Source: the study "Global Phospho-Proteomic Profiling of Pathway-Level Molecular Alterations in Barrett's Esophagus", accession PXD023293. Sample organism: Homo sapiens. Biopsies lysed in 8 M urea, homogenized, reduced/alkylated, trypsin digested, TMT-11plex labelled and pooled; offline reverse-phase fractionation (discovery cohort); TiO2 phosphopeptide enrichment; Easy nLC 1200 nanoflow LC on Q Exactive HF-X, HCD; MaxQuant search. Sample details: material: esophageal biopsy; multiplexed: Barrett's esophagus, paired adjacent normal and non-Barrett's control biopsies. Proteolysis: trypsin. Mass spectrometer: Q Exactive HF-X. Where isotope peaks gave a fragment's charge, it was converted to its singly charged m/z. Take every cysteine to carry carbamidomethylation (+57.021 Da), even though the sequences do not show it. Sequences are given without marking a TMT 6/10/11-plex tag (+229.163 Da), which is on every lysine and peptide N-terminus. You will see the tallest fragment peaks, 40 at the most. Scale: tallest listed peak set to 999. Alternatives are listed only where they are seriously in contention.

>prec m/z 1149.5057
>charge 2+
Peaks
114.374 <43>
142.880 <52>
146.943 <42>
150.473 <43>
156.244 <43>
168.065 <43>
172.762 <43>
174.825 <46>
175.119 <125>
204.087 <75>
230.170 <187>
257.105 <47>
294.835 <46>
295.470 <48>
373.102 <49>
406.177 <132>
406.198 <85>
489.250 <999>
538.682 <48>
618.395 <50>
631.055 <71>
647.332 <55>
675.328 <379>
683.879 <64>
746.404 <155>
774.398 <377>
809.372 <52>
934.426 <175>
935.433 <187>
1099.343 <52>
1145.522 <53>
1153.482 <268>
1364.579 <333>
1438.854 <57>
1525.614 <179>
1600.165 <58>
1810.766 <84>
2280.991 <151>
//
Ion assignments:
y1	175.119
y7	809.372
y10	1153.482
y12	1364.579
b3	489.250
b4	675.328
b5	774.398
b6	934.426
b8	1145.522
a4	647.332
a5	746.404
tag ion	230.170
b6 iso1	935.433
Peptide candidates:
* SGDWVCPNPSCGNMNFAR 90%
Mods: only the fixed ones
Molecular formula: C93[13C]4H145N28[15N]O30S3
Precursor mass error: -0.5 ppm
Explained intensity: 67%
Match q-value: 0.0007
Source protein: TATA-binding protein-associated factor 2N (TAF15, Q92804)
Position in protein: 355-372
Species: Homo sapiens
Measured neutral mass: 2296.997 Da
Residues whose order the peaks leave open: S1-D3, P7-N8, P9-C11, G12-A17